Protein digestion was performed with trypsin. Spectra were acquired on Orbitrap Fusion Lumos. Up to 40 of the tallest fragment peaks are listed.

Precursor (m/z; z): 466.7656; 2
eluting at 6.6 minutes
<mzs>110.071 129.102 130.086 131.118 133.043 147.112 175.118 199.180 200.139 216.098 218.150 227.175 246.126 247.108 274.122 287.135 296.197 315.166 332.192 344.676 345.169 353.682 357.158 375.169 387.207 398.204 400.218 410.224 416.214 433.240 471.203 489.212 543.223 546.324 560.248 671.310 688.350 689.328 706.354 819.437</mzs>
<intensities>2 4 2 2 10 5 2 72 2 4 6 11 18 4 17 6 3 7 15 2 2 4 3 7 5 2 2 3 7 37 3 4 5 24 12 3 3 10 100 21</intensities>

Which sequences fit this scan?
IIC[+57.0215]ITNAK, probability 99%

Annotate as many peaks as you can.
mz,ion
129.102,y1-H2O
130.086,y1-NH3
133.043,immonium C(cam)
147.112,y1
199.180,a2
200.139,y2-H2O
216.098,int TN
218.150,y2
227.175,b2
246.126,int IC[+57.0215]-CO
274.122,int IC[+57.0215]
287.135,int TNA
315.166,y3-NH3
332.192,y3
344.676,y6-H2O^2+
345.169,y6-NH3^2+
353.682,y6^2+
357.158,int C[+57.0215]IT-H2O
375.169,int C[+57.0215]IT
387.207,b3
400.218,int ITNA
410.224,y7^2+
416.214,y4-NH3
433.240,y4
489.212,int C[+57.0215]ITN
546.324,y5
688.350,y6-H2O
689.328,y6-NH3
706.354,y6
819.437,y7

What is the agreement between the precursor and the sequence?
Calculated m/z: 466.7653; error: +0.6 ppm.

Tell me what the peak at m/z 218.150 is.
m/z 218.150 represents y2, namely the last 2 residues (AK), charge 1+.